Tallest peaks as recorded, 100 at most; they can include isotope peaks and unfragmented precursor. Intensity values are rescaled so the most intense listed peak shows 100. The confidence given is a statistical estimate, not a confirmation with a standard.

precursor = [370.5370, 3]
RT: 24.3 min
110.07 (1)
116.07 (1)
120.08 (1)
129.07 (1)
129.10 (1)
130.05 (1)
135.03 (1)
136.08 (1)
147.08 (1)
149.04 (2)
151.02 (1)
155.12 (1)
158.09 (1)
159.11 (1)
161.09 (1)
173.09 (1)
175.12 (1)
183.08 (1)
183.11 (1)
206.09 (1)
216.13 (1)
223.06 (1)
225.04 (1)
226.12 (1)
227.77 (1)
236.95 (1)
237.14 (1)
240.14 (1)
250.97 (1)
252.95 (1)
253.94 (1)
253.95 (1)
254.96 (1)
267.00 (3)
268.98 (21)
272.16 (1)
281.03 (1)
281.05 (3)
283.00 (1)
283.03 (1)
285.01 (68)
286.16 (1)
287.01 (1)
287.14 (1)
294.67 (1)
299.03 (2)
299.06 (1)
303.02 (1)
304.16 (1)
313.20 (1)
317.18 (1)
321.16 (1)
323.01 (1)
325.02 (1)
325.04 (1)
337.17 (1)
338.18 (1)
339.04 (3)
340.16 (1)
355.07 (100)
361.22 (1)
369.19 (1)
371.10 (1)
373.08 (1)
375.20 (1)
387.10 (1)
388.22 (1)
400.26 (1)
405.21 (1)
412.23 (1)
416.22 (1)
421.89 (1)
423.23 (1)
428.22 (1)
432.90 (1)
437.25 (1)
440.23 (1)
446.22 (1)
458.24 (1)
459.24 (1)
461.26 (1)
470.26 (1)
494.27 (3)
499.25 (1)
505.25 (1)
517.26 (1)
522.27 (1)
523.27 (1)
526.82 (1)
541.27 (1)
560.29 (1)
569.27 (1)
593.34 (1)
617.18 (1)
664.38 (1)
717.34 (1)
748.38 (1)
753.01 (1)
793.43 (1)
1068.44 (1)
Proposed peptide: TSKEAVGVYR (probable, 90%)
Elemental formula: C48H80N14O16
Theoretical neutral mass: 1108.5877 Da
Intensity explained: 4%
Backbone bonds with an ion: 8 of 9
Residues the ladder does not order: T1-S2
Assignments: 136.08: immonium Y, 158.09: y1-NH3+, 161.09: a2+, 175.12: y1+, 317.18: b3+, 321.16: y2-NH3+, 337.17: b7++, 338.18: y2+, 428.22: b4-H2O+, 437.25: y3+, 446.22: b4+, 459.24: b9-H2O++, 461.26: y8++, 494.27: y4+, 499.25: b5-H2O+, 517.26: b5+, 593.34: y5+, 664.38: y6+, 793.43: y7+

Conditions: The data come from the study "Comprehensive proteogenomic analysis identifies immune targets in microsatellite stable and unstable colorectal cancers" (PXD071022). organism=Homo sapiens. The peptides were not produced by a protease digestion step. The data come from Orbitrap Ascend.